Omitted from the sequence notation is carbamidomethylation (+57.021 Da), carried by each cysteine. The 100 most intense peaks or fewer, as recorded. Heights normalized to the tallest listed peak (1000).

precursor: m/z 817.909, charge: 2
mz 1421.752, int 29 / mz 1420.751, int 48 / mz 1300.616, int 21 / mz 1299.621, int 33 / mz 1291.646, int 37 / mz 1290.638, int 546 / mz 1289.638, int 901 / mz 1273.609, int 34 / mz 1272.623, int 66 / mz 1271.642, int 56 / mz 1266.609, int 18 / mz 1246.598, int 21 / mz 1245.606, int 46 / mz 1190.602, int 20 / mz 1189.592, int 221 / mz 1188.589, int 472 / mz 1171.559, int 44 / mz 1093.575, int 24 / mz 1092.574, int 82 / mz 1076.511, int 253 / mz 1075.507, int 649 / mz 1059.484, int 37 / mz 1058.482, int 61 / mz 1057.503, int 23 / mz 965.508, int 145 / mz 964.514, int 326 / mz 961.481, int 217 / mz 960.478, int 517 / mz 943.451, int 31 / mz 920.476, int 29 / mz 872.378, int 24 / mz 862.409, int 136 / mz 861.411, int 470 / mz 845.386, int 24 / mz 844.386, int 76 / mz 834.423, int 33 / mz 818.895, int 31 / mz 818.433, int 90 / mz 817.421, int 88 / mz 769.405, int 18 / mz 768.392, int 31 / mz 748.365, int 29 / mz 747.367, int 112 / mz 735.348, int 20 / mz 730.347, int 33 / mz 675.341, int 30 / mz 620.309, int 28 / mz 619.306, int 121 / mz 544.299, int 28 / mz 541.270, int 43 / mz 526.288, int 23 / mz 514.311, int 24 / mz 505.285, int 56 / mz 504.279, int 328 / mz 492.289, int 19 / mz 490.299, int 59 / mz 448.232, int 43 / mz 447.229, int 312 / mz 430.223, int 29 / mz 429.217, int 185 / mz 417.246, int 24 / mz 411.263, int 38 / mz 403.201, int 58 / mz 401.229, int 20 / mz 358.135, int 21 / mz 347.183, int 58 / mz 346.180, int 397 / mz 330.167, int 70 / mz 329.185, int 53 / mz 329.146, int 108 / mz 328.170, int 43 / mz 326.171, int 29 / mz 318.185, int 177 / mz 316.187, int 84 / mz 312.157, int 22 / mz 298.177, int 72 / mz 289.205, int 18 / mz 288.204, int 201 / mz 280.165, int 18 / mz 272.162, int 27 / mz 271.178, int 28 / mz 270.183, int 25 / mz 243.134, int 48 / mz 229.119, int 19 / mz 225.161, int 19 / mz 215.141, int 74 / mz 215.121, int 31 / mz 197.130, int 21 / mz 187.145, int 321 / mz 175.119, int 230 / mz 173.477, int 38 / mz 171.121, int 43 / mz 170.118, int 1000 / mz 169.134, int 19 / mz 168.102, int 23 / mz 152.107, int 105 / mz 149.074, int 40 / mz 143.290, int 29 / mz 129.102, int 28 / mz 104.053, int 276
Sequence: MK[hydroxyisobutyryl]TLDVNQDSELR
Reliability: 90%
Modified residues: hydroxyisobutyrylation on K2 | Monoisotopic mass: 1633.7981 Da | Cleavages seen: 11 of 12 | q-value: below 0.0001 | Protein match: Protein S100-A13 (S100a13, P97352) | Position in protein: 60-72
Fragment matches: [(175.119, "y1"), (288.204, "y2"), (417.246, "y3"), (504.279, "y4"), (619.306, "y5"), (747.367, "y6"), (861.411, "y7"), (960.478, "y8"), (1075.507, "y9"), (1188.589, "y10"), (1289.638, "y11"), (346.180, "b2"), (447.229, "b3"), (675.341, "b5"), (271.178, "y2-NH3"), (844.386, "y7-NH3"), (943.451, "y8-NH3"), (1057.503, "y9-H2O"), (1058.482, "y9-NH3"), (1171.559, "y10-NH3"), (328.170, "b2-H2O"), (429.217, "b3-H2O"), (318.185, "a2"), (187.145, "int(TL-CO)"), (197.130, "int(TL-H2O)"), (215.141, "int(TL)"), (229.119, "int(LD)"), (243.134, "int(EL)"), (298.177, "int(K[hydroxyisobutyryl]T-H2O)"), (312.157, "int(TLD-H2O)"), (316.187, "int(K[hydroxyisobutyryl]T)"), (329.146, "int(DVN)"), (330.167, "int(TLD)"), (358.135, "int(NQD)"), (544.299, "int(K[hydroxyisobutyryl]TLD)"), (104.053, "immonium M"), (289.205, "y2 iso1"), (347.183, "b2 iso1"), (430.223, "b3-H2O iso1"), (448.232, "b3 iso1"), (505.285, "y4 iso1"), (620.309, "y5 iso1"), (748.365, "y6 iso1"), (845.386, "y7-NH3 iso1"), (862.409, "y7 iso1"), (961.481, "y8 iso1"), (1059.484, "y9-NH3 iso1"), (1076.511, "y9 iso1"), (1189.592, "y10 iso1"), (1190.602, "y10 iso2"), (1290.638, "y11 iso1"), (1291.646, "y11 iso2")]

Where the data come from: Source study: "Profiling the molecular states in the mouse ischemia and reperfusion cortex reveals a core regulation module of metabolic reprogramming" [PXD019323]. The sample comes from Mus musculus. Proteins were subjected to digestion with trypsin. Mass spectrometer Q Exactive Plus, fragmentation HCD.